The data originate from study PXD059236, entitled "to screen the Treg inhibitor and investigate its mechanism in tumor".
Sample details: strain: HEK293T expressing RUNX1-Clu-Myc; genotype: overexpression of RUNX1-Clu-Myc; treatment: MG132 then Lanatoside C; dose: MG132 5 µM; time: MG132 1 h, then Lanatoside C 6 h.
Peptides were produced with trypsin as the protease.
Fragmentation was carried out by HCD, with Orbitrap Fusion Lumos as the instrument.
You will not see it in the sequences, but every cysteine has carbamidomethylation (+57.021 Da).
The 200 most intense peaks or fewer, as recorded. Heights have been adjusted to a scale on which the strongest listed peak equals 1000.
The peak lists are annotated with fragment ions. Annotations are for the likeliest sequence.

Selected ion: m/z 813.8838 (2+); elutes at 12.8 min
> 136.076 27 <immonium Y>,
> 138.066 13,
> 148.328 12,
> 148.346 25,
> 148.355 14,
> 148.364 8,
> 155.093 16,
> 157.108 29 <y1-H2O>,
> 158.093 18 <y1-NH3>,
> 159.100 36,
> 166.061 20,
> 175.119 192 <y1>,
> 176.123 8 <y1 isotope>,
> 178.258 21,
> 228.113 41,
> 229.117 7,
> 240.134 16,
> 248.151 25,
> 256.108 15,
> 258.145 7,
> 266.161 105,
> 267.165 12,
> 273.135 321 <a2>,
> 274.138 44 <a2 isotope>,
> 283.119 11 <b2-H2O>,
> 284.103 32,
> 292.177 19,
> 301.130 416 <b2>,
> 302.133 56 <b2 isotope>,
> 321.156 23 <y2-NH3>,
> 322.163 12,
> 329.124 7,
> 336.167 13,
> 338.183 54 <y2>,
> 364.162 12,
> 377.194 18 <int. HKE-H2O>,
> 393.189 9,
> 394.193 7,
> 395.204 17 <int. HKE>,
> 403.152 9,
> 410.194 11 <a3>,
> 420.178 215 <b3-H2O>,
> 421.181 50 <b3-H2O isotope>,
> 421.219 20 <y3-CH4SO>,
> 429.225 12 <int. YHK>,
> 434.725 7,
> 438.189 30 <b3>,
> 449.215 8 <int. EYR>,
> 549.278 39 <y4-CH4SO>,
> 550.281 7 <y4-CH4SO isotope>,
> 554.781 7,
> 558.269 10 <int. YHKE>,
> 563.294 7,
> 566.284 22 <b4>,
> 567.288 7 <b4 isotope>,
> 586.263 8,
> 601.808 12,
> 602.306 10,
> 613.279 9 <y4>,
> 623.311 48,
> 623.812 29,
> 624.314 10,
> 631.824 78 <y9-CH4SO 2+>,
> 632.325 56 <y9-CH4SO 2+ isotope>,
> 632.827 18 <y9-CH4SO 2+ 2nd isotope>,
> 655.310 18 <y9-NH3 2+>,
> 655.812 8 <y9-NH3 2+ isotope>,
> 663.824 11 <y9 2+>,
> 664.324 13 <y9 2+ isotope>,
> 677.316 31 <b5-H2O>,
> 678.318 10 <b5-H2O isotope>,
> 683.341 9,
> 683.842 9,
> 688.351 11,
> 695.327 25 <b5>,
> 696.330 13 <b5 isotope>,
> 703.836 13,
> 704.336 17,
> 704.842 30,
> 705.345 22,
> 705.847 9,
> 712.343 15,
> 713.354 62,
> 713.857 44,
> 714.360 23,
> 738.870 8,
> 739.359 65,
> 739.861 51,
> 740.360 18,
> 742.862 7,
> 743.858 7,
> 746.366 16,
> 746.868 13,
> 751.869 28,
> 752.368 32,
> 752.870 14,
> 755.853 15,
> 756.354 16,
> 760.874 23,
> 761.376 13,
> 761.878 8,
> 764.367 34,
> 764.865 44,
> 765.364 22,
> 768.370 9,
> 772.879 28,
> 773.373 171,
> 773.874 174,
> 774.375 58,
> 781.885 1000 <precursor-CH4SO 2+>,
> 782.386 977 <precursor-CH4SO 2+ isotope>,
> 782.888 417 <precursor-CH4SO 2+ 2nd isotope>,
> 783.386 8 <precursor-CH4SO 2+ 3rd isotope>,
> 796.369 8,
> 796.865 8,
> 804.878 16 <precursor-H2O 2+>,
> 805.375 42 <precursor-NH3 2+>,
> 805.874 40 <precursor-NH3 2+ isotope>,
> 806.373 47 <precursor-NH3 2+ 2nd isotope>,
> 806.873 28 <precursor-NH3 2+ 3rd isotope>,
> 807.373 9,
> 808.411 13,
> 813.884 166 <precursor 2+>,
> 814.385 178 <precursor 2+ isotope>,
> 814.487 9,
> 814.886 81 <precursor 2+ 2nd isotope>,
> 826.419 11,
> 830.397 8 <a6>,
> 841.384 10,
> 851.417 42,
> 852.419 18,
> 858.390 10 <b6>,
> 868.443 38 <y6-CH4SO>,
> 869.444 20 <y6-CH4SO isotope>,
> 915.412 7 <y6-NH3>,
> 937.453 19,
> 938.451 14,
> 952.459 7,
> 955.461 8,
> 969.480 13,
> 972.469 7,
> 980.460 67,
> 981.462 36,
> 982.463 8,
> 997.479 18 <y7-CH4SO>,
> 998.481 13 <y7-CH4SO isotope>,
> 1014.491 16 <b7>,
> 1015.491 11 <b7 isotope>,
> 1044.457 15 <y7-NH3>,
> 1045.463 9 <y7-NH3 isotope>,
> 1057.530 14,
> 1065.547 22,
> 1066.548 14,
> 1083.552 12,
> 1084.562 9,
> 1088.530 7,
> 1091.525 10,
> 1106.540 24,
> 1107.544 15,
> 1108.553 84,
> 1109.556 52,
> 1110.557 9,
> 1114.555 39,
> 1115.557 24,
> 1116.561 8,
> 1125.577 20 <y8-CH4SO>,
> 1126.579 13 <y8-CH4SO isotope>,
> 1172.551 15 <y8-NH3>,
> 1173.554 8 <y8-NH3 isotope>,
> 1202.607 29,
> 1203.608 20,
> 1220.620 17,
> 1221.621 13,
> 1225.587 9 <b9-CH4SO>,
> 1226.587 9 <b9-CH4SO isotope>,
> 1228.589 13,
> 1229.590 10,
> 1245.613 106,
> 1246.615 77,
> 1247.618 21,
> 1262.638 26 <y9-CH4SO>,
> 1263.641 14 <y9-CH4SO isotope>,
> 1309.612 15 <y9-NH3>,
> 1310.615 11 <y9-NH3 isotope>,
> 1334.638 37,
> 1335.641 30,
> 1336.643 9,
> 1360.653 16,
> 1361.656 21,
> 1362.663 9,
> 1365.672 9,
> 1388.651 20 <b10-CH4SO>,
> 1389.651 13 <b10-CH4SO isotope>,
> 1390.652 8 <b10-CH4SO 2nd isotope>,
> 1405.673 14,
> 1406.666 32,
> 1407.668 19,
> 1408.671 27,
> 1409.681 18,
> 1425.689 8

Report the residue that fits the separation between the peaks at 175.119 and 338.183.
Between the peaks lies a gap of 163.064, matching tyrosine (Y), for which the residue mass is 163.063.

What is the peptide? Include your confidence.
1. HYHKEYRQM[Oxidation]YR - 99%

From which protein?
Large ribosomal subunit protein uL30 (RPL7, P18124), residues 56 to 66.

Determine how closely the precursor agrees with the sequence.
Calculated m/z 813.8833 implies an error of +0.6 ppm.

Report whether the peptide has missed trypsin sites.
Count: 2. Location: after K4 and R7.